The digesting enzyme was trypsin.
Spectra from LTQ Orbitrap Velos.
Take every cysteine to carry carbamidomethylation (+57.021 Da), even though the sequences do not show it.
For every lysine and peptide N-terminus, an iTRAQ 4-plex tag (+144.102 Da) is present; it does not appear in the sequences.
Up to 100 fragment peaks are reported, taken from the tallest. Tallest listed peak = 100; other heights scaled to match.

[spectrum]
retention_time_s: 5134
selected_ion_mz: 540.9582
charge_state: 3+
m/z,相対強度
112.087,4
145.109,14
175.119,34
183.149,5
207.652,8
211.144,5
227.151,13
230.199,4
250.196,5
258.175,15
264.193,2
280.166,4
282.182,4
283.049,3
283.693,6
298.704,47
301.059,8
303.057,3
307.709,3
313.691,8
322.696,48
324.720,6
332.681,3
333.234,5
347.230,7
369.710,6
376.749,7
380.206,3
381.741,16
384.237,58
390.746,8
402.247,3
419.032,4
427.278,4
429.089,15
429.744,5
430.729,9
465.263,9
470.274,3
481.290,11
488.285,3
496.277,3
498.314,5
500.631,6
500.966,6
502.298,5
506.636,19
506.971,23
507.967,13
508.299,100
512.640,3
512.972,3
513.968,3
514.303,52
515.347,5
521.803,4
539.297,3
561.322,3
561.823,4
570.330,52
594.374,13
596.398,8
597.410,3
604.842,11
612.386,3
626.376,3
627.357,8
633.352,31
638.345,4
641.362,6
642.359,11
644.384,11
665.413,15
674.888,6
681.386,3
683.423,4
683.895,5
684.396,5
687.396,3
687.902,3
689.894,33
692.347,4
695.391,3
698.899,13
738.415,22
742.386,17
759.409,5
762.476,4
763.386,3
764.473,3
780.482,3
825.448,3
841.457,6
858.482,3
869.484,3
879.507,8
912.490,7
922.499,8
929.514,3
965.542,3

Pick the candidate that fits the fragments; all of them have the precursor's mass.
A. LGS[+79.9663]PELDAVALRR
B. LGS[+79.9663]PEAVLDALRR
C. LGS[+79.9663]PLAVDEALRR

C, LGS[+79.9663]PLAVDEALRR. Count of matched b and y ions: 6 for A, 5 for B and 15 for C.

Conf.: almost certain
Peak annotations: 112.087 (imm R-NH3), 145.109 (whole tag), 175.119 (y1), 183.149 (PL-CO internal), 211.144 (PL internal), 230.199 (a1), 258.175 (y4^2), 282.182 (PLA internal), 313.691 (y5-H2O^2), 322.696 (y5^2), 380.206 (y6^2), 384.237 (b3-H3PO4), 427.278 (y3-NH3), 429.744 (y7^2), 465.263 (y8^2), 470.274 (EALR internal), 481.290 (b4-H3PO4), 496.277 (PLAVD internal), 498.314 (y4-NH3), 508.299 (parent-H3PO4^3), 515.347 (y4), 521.803 (y9^2), 561.322 (y10-H2O^2), 561.823 (y10-NH3^2), 570.330 (y10^2), 594.374 (b5-H3PO4), 604.842 (y11-H3PO4^2), 626.376 (y5-H2O), 627.357 (y5-NH3), 633.352 (y12-H3PO4^2), 644.384 (y5), 665.413 (b6-H3PO4), 674.888 (b12-H3PO4^2), 692.347 (b5), 742.386 (y6-NH3), 759.409 (y6), 763.386 (b6), 764.473 (b7-H3PO4), 841.457 (y7-NH3), 858.482 (y7), 879.507 (b8-H3PO4), 912.490 (y8-NH3), 929.514 (y8)